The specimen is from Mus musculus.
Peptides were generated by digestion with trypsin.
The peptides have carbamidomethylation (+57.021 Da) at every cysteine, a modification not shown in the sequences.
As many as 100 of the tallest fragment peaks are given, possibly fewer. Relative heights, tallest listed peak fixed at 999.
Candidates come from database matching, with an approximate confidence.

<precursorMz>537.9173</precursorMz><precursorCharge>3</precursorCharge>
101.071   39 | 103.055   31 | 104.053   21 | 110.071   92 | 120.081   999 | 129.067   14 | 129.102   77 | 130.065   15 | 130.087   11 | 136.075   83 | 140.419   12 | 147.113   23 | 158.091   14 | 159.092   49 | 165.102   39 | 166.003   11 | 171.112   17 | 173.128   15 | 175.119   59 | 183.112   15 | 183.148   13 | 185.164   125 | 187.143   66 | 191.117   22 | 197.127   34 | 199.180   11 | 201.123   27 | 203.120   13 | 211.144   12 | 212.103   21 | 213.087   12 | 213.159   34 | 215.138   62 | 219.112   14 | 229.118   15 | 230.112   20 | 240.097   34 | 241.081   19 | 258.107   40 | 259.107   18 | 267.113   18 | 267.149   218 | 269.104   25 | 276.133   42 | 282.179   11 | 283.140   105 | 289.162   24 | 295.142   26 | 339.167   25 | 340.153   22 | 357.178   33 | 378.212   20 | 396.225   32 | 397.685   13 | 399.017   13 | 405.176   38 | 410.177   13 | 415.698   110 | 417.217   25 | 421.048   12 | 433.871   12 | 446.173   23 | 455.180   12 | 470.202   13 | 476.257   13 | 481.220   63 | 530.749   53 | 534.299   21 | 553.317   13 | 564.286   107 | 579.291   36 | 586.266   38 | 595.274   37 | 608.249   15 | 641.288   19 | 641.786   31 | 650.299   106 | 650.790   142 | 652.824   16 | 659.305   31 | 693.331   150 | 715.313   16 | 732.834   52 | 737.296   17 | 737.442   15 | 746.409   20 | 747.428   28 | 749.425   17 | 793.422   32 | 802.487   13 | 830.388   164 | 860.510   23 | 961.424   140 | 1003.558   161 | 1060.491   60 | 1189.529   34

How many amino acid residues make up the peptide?
Length: 12 residues.

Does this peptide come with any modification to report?
No modification to report.

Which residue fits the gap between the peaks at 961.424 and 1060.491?
Difference 99.067, in line with valine (V) (residue mass 99.068).

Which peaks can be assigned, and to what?
imm Q at 101.071, imm M at 104.053, imm H at 110.071, imm F at 120.081, y1-NH3 at 158.091, y1 at 175.119, int EV-CO at 201.123, int EV at 229.118, int QE-CO at 230.112, int QE-H2O at 240.097, int QE at 258.107, a2 at 267.149, int MH at 269.104, int FQ at 276.133, y2 at 289.162, b2 at 295.142, int QEV-H2O at 339.167, int QEV at 357.178, int FQE at 405.176, y6++ at 415.698, y3 at 417.217, y7++ at 481.220, y8++ at 530.749, y4 at 564.286, y9-H2O++ at 586.266, y9++ at 595.274, y10-H2O++ at 650.299, y10-NH3++ at 650.790, y10++ at 659.305, y5 at 693.331, y11++ at 732.834, y6 at 830.388, y7 at 961.424, y8 at 1060.491, y9 at 1189.529

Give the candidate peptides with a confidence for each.
FFQEVMHEFQNR (near certain)

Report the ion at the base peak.
m/z 120.081 represents imm F, namely the immonium ion of phenylalanine.

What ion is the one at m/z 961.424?
At m/z 961.424: y7, corresponding to the last 7 residues (MHEFQNR), charge 1+.